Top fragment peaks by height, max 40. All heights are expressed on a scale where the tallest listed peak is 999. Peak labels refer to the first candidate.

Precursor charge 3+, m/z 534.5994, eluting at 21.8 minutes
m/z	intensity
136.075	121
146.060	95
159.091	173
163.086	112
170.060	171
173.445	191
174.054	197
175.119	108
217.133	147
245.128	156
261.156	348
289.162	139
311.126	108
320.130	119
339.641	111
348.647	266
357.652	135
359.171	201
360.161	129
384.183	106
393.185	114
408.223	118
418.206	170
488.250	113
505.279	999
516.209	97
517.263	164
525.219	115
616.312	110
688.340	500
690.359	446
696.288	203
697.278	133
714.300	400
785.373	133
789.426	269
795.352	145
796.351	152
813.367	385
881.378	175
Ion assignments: y4 at 505.279, y6 at 690.359, b7 at 714.300, b8 at 813.367, y2 at 261.156, y7 at 789.426, b7-H2O^2+ at 348.647, b7-H2O at 696.288, internal PFN at 359.171, W immonium at 159.091, internal PF at 245.128, internal PF-CO at 217.133, b8-H2O at 795.352, b7^2+ at 357.652, a8 at 785.373, b7-NH3 at 697.278, y3 at 408.223, y4-NH3 at 488.250, a1 at 163.086, y5-NH3 at 616.312
Proposed peptide: W[+3.9949]AGHNSGVVGQPFNK (very weak, 35%); or something else (moderate, 65%)

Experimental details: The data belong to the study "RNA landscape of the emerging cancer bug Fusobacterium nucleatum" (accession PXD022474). The sample was obtained from Fusobacterium nucleatum subsp. nucleatum ATCC 23726. Conditions of this sample: strain: ATCC 23726. Protein digestion was performed with trypsin. Fragmentation by HCD; spectra measured on Orbitrap Fusion.